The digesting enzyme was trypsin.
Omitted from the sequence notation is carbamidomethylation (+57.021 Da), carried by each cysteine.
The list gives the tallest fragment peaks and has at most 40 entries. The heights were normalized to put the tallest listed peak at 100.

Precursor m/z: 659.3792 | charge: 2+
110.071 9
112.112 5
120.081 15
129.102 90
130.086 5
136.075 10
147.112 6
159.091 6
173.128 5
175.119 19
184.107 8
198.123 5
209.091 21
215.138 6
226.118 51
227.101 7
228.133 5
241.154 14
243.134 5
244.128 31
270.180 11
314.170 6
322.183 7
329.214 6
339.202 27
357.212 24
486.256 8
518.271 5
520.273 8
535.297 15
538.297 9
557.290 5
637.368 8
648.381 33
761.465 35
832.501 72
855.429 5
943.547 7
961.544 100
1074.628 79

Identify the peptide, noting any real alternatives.
DKLEAILNVFR
Chance of being right: 99%

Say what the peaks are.
120.081 (Imm-F) | 175.119 (y1) | 215.138 (int(LE-CO)) | 226.118 (b2-H2O) | 227.101 (b2-NH3) | 228.133 (int(LN)) | 243.134 (int(LE)) | 244.128 (b2) | 314.170 (int(LEA)) | 322.183 (y2) | 329.214 (a3) | 339.202 (b3-H2O) | 357.212 (b3) | 486.256 (b4) | 518.271 (y4-NH3) | 535.297 (y4) | 557.290 (b5) | 648.381 (y5) | 761.465 (y6) | 832.501 (y7) | 961.544 (y8) | 1074.628 (y9)

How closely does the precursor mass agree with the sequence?
Calculated m/z: 659.3799; error: -1.1 ppm.